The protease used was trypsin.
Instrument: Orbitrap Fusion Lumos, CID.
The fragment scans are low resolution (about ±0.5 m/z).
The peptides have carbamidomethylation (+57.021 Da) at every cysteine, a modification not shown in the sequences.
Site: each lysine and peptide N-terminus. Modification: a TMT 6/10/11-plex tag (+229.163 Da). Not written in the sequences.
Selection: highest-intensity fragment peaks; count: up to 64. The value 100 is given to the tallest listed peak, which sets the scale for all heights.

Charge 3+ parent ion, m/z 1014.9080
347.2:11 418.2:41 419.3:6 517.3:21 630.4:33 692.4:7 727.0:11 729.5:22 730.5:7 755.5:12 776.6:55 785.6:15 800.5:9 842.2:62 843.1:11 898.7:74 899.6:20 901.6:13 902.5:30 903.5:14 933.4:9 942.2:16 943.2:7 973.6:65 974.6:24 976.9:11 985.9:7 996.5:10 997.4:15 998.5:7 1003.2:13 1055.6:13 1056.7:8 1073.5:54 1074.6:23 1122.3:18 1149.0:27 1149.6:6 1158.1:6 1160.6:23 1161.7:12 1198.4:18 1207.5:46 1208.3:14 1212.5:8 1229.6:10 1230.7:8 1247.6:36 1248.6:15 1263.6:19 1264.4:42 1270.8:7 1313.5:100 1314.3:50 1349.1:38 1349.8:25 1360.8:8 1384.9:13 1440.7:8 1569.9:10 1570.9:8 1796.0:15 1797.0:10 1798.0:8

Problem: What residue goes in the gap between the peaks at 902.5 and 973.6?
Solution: For a gap of 71.1, the match is alanine (A), with residue mass 71.0.

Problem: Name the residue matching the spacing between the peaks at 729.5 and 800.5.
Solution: Gap of 71.0 observed, consistent with residue mass 71.0 for alanine (A).

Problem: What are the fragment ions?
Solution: 347.2 y3 +ATR | 418.2 y4 +A | 517.3 y5 +V | 630.4 y6 +L | 729.5 y7 +V | 800.5 y8 +A | 901.6 y9 +T | 1073.5 y11 +GD | 1160.6 y12 +S | 1247.6 y13 +S | 1360.8 y14 +I | 755.5 b5 | 902.5 b6 +F | 973.6 b7 +A | 692.4 b12^2 | 1569.9 b14 +SV | 785.6 b14^2 | 842.2 b15^2 +L | 1796.0 b16 +I | 898.7 b16^2 | 942.2 b17^2 +S | 985.9 b18^2 +S | 1122.3 b21^2 +GDT | 1158.1 b22^2 +A | 1207.5 b23^2 +V | 1263.6 b24^2 +L | 1313.5 b25^2 +V | 1349.1 b26^2 +A | 1055.6 y11-H2O | 776.6 b14-H2O^2 | 1198.4 b23-H2O^2 | 1229.6 y26^2 or y13-H2O | 419.3 y4 iso1 | 730.5 y7 iso1 | 903.5 b6 iso1 | 974.6 b7 iso1 | 1074.6 y11 iso1 | 1161.7 y12 iso1 | 1248.6 y13 iso1 | 1570.9 b14 iso1 | 1797.0 b16 iso1

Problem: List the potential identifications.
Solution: LELGLFAPQAGGSVLISSGDTAVLVAATR (0.99)

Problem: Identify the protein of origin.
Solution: Polyribonucleotide nucleotidyltransferase (pnp, Q31KE9), residues 17 to 45 (other genes whose proteins hold it: 1).

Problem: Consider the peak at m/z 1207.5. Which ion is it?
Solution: That's b23^2 at m/z 1207.5, in other words the first 23 residues (LELGLFAPQAGGSVLISSGDTAV), charge 2+.

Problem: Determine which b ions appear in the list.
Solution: b5, b6, b7, b12, b14, b15, b16, b17, b18, b21, b22, b23, b24, b25 and b26.